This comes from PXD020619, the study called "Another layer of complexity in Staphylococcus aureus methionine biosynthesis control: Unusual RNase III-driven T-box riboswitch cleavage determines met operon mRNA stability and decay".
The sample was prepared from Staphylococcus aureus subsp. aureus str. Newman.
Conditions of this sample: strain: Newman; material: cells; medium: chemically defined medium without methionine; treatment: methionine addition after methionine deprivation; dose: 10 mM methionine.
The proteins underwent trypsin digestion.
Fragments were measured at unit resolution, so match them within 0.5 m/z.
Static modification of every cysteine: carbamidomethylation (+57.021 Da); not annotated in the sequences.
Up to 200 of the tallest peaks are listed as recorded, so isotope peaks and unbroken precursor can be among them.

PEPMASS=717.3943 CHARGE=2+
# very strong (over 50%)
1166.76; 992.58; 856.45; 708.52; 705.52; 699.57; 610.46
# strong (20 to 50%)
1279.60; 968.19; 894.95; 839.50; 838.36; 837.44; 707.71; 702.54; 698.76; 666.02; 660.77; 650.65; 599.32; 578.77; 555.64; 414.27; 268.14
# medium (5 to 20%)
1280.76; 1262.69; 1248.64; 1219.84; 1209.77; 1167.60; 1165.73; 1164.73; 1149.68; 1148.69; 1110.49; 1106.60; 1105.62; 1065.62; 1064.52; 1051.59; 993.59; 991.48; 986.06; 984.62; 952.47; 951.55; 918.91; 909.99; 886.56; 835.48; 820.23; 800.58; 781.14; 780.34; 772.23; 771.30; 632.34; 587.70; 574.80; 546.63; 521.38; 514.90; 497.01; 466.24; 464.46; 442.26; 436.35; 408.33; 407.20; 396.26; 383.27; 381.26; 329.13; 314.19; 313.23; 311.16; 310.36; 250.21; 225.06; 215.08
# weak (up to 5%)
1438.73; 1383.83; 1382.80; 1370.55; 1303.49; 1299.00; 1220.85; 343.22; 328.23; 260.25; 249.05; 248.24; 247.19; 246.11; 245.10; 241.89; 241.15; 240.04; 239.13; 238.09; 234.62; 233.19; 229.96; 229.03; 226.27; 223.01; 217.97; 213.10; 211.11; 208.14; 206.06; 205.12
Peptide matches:
* ITNIK[Label:13C(6)15N(2)]QESEDIK[Label:13C(6)15N(2)] 99%
Chemical formula: C48[13C]12H104N12[15N]4O23
Monoisotopic mass: 1432.7744 Da
Error: -0.3 ppm
Share of listed intensity explained: 45%
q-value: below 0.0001
Protein: nitric oxide dioxygenase (NWMN_0175, A0A0H3K6G1)
Organism: Staphylococcus aureus
Order not fixed by the main ion series: Q6-E7, S8-E9
Annotation:
215.08,b2
250.21,y2-H2O
268.14,y2
311.16,b3-H2O
329.13,b3
383.27,y3
414.27,a4
442.26,b4
497.01,y8(2+)
599.32,y5
610.46,y10(2+)
660.77,y11(2+)
708.52,precursor-H2O(2+)
835.48,b7
856.45,y7
992.58,y8
993.59,y8 iso1
1051.59,b9
1105.62,y9
1106.60,y9 iso1
1148.69,b10-H2O
1149.68,b10-NH3
1166.76,b10
1167.60,b10 iso1
1219.84,y10
1220.85,y10 iso1
1262.69,b11-NH3
1279.60,b11
1280.76,b11 iso1